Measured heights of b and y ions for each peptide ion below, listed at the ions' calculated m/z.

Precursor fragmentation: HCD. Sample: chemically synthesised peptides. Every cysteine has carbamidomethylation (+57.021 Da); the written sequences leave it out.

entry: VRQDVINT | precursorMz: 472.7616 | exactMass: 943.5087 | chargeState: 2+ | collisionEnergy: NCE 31
# mass/charge  abundance  annotation
120.066  12  y1
234.108  15  y2
250.135  4  b4^2
256.177  2  b2
299.669  1  b5^2
384.235  2  b3
499.262  61  b4
598.331  100  b5
711.415  51  b6
825.458  20  b7

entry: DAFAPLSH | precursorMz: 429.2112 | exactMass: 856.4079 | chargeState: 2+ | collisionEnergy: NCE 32
# mass/charge  abundance  annotation
156.077  59  y1
187.071  30  b2
227.126  31  y4^2
243.109  91  y2
262.645  2  y5^2
334.140  19  b3
356.193  16  y3
405.177  1  b4
453.246  100  y4
524.283  32  y5
671.351  10  y6

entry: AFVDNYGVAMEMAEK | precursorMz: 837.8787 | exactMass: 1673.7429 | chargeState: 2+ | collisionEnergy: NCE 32
# mass/charge  abundance  annotation
147.113  10  y1
219.113  84  b2
276.155  12  y2
318.181  9  b3
347.193  22  y3
433.208  7  b4
478.233  36  y4
547.251  5  b5
607.276  25  y5
710.314  8  b6
738.316  29  y6
809.353  70  y7
908.422  17  y8
965.443  100  y9
1128.506  26  y10
1242.549  16  y11
1357.576  32  y12
1456.645  10  y13

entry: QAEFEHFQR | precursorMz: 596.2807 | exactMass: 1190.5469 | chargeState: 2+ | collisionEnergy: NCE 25
# mass/charge  abundance  annotation
175.119  42  y1
200.103  52  b2
294.156  15  y4^2
303.178  37  y2
329.146  45  b3
358.677  6  y5^2
432.212  37  y6^2
450.246  76  y3
476.214  7  b4
496.733  47  y7^2
532.251  50  y8^2
605.257  9  b5
716.347  67  y5
742.315  13  b6
863.416  88  y6
889.384  10  b7
992.458  100  y7
1017.442  11  b8
1063.496  18  y8

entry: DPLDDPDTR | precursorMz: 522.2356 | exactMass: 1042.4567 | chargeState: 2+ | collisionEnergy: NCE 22
# mass/charge  abundance  annotation
175.119  3  y1
213.087  29  b2
276.167  53  y2
326.171  33  b3
391.194  2  y3
416.196  18  y7^2
441.198  31  b4
464.722  36  y8^2
488.246  54  y4
556.225  33  b5
603.273  42  y5
653.278  2  b6
718.300  100  y6
768.305  26  b7
831.384  40  y7

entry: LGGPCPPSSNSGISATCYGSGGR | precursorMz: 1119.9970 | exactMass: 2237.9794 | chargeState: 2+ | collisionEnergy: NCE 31
# mass/charge  abundance  annotation
175.119  2  y1
228.134  1  b3
232.140  1  y2
289.162  3  y3
325.187  2  b4
376.194  3  y4
433.215  8  y5
485.218  7  b5
582.270  2  b6
596.279  5  y6
756.309  6  y7
766.355  2  b8
829.365  4  y17^2
853.387  2  b9
857.357  8  y8
877.892  100  y18^2
928.394  6  y9
1006.433  6  y20^2
1015.426  18  y10
1034.944  6  y21^2
1111.484  1  b12
1128.510  2  y11
1185.532  7  y12
1224.568  1  b13
1272.564  6  y13
1386.607  7  y14
1473.639  8  y15
1560.671  5  y16
1657.724  12  y17
1754.776  23  y18
1914.807  2  y19